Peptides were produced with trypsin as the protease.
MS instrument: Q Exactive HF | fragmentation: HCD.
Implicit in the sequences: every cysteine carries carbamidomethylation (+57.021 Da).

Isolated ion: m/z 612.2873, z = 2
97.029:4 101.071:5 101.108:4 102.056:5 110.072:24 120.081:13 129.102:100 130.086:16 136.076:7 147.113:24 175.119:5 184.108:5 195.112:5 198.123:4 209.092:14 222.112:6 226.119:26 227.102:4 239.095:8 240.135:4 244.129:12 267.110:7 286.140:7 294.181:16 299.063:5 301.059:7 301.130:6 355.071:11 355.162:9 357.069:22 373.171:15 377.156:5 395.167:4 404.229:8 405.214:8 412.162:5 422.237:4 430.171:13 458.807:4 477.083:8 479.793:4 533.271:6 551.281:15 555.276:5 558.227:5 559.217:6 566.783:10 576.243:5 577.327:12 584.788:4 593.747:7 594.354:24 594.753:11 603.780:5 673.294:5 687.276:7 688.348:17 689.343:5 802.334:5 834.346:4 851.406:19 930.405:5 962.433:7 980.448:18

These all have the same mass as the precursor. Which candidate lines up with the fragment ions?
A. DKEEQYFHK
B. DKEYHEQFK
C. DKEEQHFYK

DKEYHEQFK, option B.

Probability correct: 99%
Fragment assignments:
| m/z | ion |
|---|---|
| 147.113 | y1 |
| 294.181 | y2 |
| 422.237 | y3 |
| 551.281 | y4 |
| 688.348 | y5 |
| 851.406 | y6 |
| 980.448 | y7 |
| 244.129 | b2 |
| 373.171 | b3 |
| 673.294 | b5 |
| 802.334 | b6 |
| 930.405 | b7 |
| 129.102 | y1-H2O |
| 130.086 | y1-NH3 |
| 404.229 | y3-H2O |
| 405.214 | y3-NH3 |
| 533.271 | y4-H2O |
| 962.433 | y7-H2O |
| 226.119 | b2-H2O |
| 227.102 | b2-NH3 |
| 355.162 | b3-H2O |
| 603.780 | precursor-NH3++ |
| 267.110 | HE internal |
| 301.130 | YH internal |
| 377.156 | HEQ-H2O internal |
| 395.167 | HEQ internal |
| 412.162 | EYH-H2O internal |
| 430.171 | EYH internal |
| 558.227 | YHEQ internal |
| 559.217 | EYHE internal |
| 101.071 | imm. Q |
| 101.108 | imm. K |
| 102.056 | imm. E |
| 110.072 | imm. H |
| 120.081 | imm. F |
| 136.076 | imm. Y |